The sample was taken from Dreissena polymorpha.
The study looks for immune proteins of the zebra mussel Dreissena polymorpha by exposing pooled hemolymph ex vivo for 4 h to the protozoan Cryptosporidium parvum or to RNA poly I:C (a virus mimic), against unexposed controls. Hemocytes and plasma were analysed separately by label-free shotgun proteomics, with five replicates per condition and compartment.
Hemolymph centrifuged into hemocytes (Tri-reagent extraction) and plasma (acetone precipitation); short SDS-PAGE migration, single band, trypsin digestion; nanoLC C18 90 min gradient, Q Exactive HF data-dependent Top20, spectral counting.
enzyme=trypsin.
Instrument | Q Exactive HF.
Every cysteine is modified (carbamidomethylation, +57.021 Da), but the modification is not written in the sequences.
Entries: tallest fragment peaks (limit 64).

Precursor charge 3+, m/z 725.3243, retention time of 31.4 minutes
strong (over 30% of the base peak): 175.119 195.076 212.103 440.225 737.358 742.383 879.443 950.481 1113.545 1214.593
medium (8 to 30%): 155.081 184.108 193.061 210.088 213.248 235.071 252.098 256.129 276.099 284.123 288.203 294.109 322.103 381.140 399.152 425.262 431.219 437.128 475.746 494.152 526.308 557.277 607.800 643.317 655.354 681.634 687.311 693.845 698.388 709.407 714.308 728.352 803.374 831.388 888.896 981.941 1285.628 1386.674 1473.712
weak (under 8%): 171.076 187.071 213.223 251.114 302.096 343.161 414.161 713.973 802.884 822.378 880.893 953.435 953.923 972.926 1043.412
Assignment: NPGEDGMSTATYAHSETHIR
Confidence: secure, 99%
Lower-ranked matches: none close
Molecular formula: C89H136N28O34S; Share of listed intensity explained: 85%; Cleavages seen: 19 of 19; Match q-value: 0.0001; Protein's organism: Dreissena polymorpha; Precursor neutral mass: 2172.951 Da; Stretches of unproven order: none
Identified fragments: y1 = 175.119, y2 = 288.203, y3 = 425.262, y4 = 526.308, y5 = 655.354, y6 = 742.383, y7 = 879.443, y7^2 = 440.225, y8 = 950.481, y8^2 = 475.746, y9 = 1113.545, y9^2 = 557.277, y10 = 1214.593, y10^2 = 607.800, y11 = 1285.628, y11^2 = 643.317, y12 = 1386.674, y12^2 = 693.845, y13 = 1473.712, y13^2 = 737.358, y14^2 = 802.884, y15^2 = 831.388, y16^2 = 888.896, y17^2 = 953.435, y18^2 = 981.941, y19^3 = 687.311, b2 = 212.103, y7-H2O^2 = 431.219, y13-H2O^2 = 728.352, y15-H2O^2 = 822.378, y18-H2O^2 = 972.926, b2-NH3 = 195.076, b3-H2O = 251.114, b3-NH3 = 252.098, b4-NH3 = 381.140, b11-H2O = 1043.412, a2 = 184.108, int. PG = 155.081, int. GE = 187.071, int. GMS = 276.099, int. PGE = 284.123, int. GED = 302.096, int. PGED = 399.152